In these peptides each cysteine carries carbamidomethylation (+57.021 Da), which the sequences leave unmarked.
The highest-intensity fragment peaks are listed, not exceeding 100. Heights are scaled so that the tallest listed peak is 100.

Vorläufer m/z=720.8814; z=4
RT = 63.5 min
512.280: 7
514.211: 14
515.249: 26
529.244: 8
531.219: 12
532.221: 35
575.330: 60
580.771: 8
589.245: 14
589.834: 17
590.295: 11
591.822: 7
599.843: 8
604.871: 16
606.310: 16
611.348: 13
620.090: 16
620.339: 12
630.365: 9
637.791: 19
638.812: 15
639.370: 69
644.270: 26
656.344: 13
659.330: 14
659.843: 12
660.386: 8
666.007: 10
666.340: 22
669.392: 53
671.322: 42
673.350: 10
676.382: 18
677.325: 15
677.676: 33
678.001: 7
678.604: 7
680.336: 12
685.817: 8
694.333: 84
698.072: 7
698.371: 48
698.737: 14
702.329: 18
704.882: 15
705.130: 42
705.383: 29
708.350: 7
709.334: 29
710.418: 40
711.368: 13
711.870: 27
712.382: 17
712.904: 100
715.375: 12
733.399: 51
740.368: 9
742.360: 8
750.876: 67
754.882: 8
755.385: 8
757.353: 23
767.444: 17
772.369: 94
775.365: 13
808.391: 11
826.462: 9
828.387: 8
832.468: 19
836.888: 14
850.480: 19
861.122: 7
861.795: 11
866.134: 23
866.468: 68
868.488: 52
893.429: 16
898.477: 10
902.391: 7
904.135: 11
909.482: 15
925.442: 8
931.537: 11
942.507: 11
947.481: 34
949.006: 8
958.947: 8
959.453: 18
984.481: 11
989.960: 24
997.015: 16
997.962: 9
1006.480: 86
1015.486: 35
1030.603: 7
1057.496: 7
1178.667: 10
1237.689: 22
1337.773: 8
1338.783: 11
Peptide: AVEKRITSPLLEPSSIEKIM(ox)EIDEH - 0.90
Chemical formula: C125H210N32O43S
Explained intensity: 27%
Source protein: Proteasome subunit alpha type (CHLRE_17g724350v5, A8J6K9)
Protein positions: 49-73
Protein's organism: Chlamydomonas reinhardtii
Order taken from the database: A1-V2, K4-S8, P9-L10, P13-K18, M20-D23, E24-H25
What each peak is: y(13)(3+) at 515.249, b(11)(2+) at 604.871, y(17)(3+) at 666.007, y(17)(3+) M+1 at 666.340, b(12)(2+) at 669.392, y(11)-H2O(2+) at 671.322, b(19)(3+) at 698.072, prec-CH4SO(4+) at 704.882, prec-CH4SO(4+) M+1 at 705.130, prec-CH4SO(4+) M+2 at 705.383, y(13)-CH4SO(2+) at 740.368, y(13)(2+) at 772.369, y(14)(2+) at 836.888, y(22)(3+) at 861.122, b(23)(3+) at 866.134, b(23)(3+) M+1 at 866.468, b(8)-NH3 at 868.488, y(15)(2+) at 893.429, y(7) at 902.391, y(23)(3+) at 904.135, b(12) at 1337.773, b(12) M+1 at 1338.783

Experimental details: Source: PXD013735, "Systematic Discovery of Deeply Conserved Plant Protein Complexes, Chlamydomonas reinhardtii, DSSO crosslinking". Species sampled: Chlamydomonas reinhardtii. Enzyme: chymotrypsin. Note that the data were acquired on Orbitrap Fusion Lumos with CID fragmentation.